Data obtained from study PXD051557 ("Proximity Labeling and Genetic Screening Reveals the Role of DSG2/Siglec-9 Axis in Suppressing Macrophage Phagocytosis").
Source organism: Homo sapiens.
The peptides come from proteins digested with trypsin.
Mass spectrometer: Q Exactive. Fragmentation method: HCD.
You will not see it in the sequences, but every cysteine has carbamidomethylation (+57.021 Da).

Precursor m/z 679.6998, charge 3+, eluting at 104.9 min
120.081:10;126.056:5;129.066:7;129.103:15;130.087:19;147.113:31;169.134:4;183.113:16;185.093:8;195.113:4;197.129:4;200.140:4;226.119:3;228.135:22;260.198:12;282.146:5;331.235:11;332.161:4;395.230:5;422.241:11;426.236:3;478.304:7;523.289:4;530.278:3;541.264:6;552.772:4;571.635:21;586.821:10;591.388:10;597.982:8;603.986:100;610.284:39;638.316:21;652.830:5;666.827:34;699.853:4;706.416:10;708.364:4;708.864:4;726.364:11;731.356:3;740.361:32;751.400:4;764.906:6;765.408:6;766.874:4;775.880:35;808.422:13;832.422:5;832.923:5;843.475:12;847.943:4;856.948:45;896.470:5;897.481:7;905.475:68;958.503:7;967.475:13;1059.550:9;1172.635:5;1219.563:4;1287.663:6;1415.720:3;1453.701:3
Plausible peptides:
1. GAVPPSIQDLTDHDLFAIK (prob. 90%)
Mods: none
Molecular formula: C92H145N23O29
Intensity explained: 67%
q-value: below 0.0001
Protein match: Splicing factor, arginine/serine-rich 19 (SCAF1, Q9H7N4)
Residues: 684-702
Residues the ladder does not order: G1-A2
Assigned peaks:
147.113 → y1+
260.198 → y2+
331.235 → y3+
478.304 → y4+
591.388 → y5+
706.416 → y6+
843.475 → y7+
958.503 → y8+
1059.550 → y9+
530.278 → y9++
1172.635 → y10+
586.821 → y10++
1287.663 → y11+
1415.720 → y12+
708.364 → y12++
764.906 → y13++
808.422 → y14++
856.948 → y15++
905.475 → y16++
603.986 → y16+++
129.066 → b2+
228.135 → b3+
422.241 → b5+
129.103 → y1-H2O+
130.087 → y1-NH3+
699.853 → y12-NH3++
847.943 → y15-H2O++
896.470 → y16-H2O++
200.140 → a3+
169.134 → internal VP-CO
185.093 → internal PS
195.113 → internal PP
197.129 → internal VP
282.146 → internal PPS
395.230 → internal PPSI
426.236 → internal PSIQ
523.289 → internal PPSIQ
541.264 → internal PSIQD
638.316 → internal PPSIQD
120.081 → immonium F
708.864 → y12++ isotope
765.408 → y13++ isotope